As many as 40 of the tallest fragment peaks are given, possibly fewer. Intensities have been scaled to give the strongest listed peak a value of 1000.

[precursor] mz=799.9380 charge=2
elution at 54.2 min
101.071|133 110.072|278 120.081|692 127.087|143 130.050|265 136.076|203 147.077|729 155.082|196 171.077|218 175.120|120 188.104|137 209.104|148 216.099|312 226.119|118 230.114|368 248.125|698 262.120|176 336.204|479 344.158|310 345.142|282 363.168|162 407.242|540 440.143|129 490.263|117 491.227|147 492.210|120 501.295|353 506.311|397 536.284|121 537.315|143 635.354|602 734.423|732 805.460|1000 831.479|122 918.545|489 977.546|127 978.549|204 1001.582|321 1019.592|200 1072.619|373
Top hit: VVHAVEVALTAFNTQ
Match probability: 99%
Chemical formula: C72H115N19O22 | Intensity explained: 84% | Bonds covered: 10 of 14 | Measured neutral mass: 1597.861 Da | Termini: one end was not made by the enzyme | Order not fixed by the main ion series: V1-H3, A11-N13
Assigned peaks: 101.071 Imm-Q, 110.072 Imm-H, 120.081 Imm-F, 130.050 y1-NH3, 147.077 y1, 188.104 int NT-CO, 209.104 int HA, 216.099 int NT, 230.114 y2-H2O, 248.125 y2, 262.120 int FN, 336.204 b3, 344.158 y3-H2O, 345.142 y3-NH3, 363.168 int FNT, 407.242 b4, 491.227 y4-H2O, 492.210 y4-NH3, 501.295 b10-H2O 2+, 506.311 b5, 635.354 b6, 734.423 b7, 805.460 b8, 918.545 b9, 1001.582 b10-H2O, 1019.592 b10, 1072.619 b11-H2O

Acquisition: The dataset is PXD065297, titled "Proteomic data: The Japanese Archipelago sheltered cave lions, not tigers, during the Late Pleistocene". Conditions of this sample: organism: Panthera leo; material: bone; setting: modern museum specimen; extract: ammonium bicarbonate extraction, trypsin digestion. Protease used: trypsin. Tandem mass spectra were obtained on Orbitrap Exploris 480 by means of HCD fragmentation.